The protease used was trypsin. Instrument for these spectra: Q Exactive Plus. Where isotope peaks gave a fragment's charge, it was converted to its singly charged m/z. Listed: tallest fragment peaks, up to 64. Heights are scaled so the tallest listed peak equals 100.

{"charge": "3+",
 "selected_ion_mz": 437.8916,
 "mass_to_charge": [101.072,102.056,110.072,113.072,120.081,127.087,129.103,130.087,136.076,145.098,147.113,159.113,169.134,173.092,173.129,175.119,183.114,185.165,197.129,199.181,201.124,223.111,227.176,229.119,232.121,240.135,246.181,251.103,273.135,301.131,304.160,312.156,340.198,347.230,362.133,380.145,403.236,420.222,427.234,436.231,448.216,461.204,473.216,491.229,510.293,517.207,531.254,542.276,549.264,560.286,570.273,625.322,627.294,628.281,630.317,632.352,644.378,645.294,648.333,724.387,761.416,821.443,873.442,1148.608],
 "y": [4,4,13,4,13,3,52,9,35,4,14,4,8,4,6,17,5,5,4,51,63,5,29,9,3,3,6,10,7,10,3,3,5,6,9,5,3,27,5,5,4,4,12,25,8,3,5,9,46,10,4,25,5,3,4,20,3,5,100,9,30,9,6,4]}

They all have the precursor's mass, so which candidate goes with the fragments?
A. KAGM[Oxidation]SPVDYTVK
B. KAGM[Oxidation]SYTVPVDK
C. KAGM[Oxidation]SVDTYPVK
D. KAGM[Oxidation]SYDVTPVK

Answer: A
Ion types: b and y; matched: 8 for A, 3 for B, 4 for C and 4 for D.

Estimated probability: 0.99
Identified fragments:
mz,ion
147.113,y_1
246.181,y_2
347.230,y_3
510.293,y_4
625.322,y_5
724.387,y_6
821.443,y_7
491.229,b_5
129.103,y_1-H2O
130.087,y_1-NH3
304.160,y_5-H2O++
183.114,b_2-NH3
240.135,b_3-NH3
340.198,b_4-CH4SO
427.234,b_5-CH4SO
473.216,b_5-H2O
570.273,b_6-H2O
312.156,internal PVD
362.133,internal DYT-H2O
380.145,internal DYT
136.076,Imm-Y